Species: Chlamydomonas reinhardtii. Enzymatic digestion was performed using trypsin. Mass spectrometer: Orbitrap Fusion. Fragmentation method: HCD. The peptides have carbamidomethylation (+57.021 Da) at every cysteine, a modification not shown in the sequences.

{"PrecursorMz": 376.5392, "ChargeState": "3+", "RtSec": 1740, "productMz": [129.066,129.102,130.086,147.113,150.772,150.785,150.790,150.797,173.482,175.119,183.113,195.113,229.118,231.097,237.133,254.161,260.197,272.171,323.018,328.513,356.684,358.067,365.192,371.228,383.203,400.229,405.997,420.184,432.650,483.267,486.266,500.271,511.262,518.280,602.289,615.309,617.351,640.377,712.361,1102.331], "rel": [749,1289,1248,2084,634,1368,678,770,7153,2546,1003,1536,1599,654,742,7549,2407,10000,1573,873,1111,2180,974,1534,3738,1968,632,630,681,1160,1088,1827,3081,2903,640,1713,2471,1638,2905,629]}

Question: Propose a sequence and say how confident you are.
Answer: RPEQVEELK
Confidence: high

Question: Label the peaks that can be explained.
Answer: 147.11 [y1], 260.20 [y2], 518.28 [y4], 617.35 [y5], 254.16 [b2], 383.20 [b3], 511.26 [b4], 129.10 [y1-H2O], 130.09 [y1-NH3], 371.23 [y3-H2O], 500.27 [y4-H2O], 237.13 [b2-NH3], 365.19 [b3-H2O], 483.27 [a4]